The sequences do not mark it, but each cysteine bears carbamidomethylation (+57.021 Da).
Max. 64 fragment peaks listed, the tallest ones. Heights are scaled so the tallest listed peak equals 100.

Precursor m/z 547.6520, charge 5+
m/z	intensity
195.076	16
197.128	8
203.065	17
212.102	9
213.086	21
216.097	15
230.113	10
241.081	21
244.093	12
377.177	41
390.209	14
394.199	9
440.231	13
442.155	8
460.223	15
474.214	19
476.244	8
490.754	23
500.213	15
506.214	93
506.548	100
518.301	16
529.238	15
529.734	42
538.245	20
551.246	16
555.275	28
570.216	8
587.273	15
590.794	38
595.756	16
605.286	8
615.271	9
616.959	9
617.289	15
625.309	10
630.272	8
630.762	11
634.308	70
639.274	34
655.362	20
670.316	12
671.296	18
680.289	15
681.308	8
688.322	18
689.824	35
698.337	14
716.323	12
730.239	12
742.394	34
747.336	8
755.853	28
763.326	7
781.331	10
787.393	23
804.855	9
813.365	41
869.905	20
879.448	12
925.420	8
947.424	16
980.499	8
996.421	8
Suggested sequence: GKDSYETSQLDDQSAETHSHKQSR (very high, 99%)
Calculated mass: 2733.2226 Da; Precursor error: +0.4 ppm; Species: Homo sapiens; Order not fixed by the main ion series: G1-Y5, S8-Q9, L10-D11, Q22-R24
Peak annotations:
- internal DS, 203.065
- internal SQ, 216.097
- internal DQ, 244.093
- y3, 390.209
- y10^3, 394.199
- y7^2, 440.231
- y8^2, 490.754
- y4, 518.301
- b5, 551.246
- y9^2, 555.275
- y10^2, 590.794
- y11-H2O^2, 625.309
- y11^2, 634.308
- y5, 655.362
- b6, 680.289
- y12-NH3^2, 689.824
- y12^2, 698.337
- y6, 742.394
- y13-NH3^2, 747.336
- y13^2, 755.853
- b7-H2O, 763.326
- b7, 781.331
- y14-NH3^2, 804.855
- y15^2, 869.905
- y7, 879.448
- y16-NH3^2, 925.420
- y8, 980.499
- b9, 996.421

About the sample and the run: Sample source (organism): Homo sapiens. Experimental condition: material: urine; method: MStern blot, Q Exactive, 75 min gradient, DDA. Protease used: trypsin. Ions fragmented via HCD.